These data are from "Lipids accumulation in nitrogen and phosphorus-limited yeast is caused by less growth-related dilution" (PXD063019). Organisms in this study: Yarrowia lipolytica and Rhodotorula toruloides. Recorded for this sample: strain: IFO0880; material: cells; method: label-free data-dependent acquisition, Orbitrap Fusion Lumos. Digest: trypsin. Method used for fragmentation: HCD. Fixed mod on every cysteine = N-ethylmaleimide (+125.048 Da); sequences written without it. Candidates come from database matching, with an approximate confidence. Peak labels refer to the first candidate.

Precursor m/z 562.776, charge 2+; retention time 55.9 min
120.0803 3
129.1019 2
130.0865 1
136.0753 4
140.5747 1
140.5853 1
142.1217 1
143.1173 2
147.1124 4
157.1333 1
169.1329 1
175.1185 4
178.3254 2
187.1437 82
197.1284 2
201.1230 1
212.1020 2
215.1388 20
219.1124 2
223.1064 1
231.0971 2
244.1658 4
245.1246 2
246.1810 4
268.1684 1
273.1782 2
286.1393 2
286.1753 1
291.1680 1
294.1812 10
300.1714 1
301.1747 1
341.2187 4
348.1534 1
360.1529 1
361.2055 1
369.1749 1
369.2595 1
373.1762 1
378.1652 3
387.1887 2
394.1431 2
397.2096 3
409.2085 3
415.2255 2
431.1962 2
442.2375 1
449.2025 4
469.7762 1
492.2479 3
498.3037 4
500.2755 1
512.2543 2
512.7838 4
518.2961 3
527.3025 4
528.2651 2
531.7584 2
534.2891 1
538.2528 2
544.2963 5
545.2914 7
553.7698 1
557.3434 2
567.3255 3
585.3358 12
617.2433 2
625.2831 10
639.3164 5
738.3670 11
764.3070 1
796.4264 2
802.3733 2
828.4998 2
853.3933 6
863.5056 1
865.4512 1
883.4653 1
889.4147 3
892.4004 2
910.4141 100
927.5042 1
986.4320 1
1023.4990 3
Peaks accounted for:
147.11 y1
294.18 y2
409.21 y3
538.25 y4
625.28 y5
738.37 y6
853.39 y7
910.41 y8
1023.50 y9
512.25 y9^2+
215.14 b2
387.19 b4
500.28 b5
129.10 y1-H2O
130.09 y1-NH3
892.40 y8-H2O
197.13 b2-H2O
369.17 b4-H2O
187.14 a2
244.17 a3
553.77 precursor-H2O^2+
201.12 internal LS
286.14 internal LGD
120.08 Imm-F
Top candidate: TLGDLSEDFK (confident)
PTMs: none; Molecular formula: C49H77N11O19; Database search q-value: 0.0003; Residues the ladder does not order: none